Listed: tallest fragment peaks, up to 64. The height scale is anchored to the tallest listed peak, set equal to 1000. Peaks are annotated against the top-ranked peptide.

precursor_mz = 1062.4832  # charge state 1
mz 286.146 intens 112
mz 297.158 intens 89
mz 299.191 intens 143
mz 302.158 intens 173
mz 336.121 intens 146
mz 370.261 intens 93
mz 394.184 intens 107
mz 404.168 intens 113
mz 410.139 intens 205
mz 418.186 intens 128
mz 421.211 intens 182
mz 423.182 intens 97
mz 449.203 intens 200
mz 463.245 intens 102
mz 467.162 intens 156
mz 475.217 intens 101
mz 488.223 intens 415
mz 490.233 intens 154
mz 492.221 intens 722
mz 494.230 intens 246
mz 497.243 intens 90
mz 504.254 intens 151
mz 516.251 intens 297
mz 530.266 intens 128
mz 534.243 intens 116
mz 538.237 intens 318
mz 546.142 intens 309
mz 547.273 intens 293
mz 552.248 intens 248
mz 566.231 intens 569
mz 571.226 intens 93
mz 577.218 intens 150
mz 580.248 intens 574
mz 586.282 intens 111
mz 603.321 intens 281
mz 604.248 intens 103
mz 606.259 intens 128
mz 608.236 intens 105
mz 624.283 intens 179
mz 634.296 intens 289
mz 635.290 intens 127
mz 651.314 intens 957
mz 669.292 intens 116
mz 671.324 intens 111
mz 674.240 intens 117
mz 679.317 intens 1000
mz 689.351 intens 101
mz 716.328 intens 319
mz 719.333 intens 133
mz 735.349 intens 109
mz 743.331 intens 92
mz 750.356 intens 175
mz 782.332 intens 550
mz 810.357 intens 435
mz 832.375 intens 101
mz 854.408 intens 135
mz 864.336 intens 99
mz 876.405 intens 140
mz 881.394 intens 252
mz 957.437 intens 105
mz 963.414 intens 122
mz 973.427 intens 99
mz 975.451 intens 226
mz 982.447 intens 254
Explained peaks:
497.243  y4
669.292  y6
832.375  y7
963.414  y8
394.184  b3
566.231  b5
679.317  b6
810.357  b7
881.394  b8
538.237  a5
651.314  a6
Peptide: VMYDGIMAY
Assignment confidence: firm, 99%
Alternatives: n/a
Mods: none
Error: +18.6 ppm
Share of listed intensity explained: 29%
Precursor neutral mass: 1061.476 Da
Order not fixed by the main ion series: D4-G5

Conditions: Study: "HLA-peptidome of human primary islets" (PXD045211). The sample comes from Homo sapiens. Conditions of this sample: material: pancreatic islets; clinical group: non-diabetic donor; treatment: none (untreated); extract: HLA class I-bound peptides (W6/32 immunoprecipitation). No protease was used to prepare these peptides. Measured on timsTOF SCP.